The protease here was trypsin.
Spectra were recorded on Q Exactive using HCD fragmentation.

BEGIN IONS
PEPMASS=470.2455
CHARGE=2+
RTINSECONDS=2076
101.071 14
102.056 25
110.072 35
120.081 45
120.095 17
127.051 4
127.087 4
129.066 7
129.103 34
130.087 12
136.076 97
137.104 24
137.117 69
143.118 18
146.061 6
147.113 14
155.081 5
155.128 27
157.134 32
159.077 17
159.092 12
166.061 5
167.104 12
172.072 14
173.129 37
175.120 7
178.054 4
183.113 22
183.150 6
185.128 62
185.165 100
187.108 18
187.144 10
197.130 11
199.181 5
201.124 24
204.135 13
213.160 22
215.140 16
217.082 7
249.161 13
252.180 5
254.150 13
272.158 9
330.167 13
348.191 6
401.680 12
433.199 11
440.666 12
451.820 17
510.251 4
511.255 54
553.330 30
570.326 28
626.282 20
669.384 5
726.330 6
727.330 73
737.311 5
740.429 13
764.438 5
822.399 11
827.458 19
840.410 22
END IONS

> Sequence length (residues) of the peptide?
The peptide is 7 residues long.

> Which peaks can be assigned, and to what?
y1 = 185.128 | y2 = 348.191 | y3 = 511.255 | y4 = 626.282 | y5 = 727.330 | y6 = 840.410 | b2 = 213.160 | y6-H2O = 822.399 | a2 = 185.165 | internal-LTD = 330.167 | imm Y = 136.076

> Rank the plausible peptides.
VLTDYYR(+10)
P(correct): 99%

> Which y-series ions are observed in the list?
y1, y2, y3, y4, y5 and y6.

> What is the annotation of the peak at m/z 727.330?
m/z 727.330 is identified as y5, representing the last 5 residues (TDYYR), charge 1+.

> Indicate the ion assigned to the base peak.
You are looking at a2 at m/z 185.165, which corresponds to the first 2 residues (VL), charge 1+, minus CO.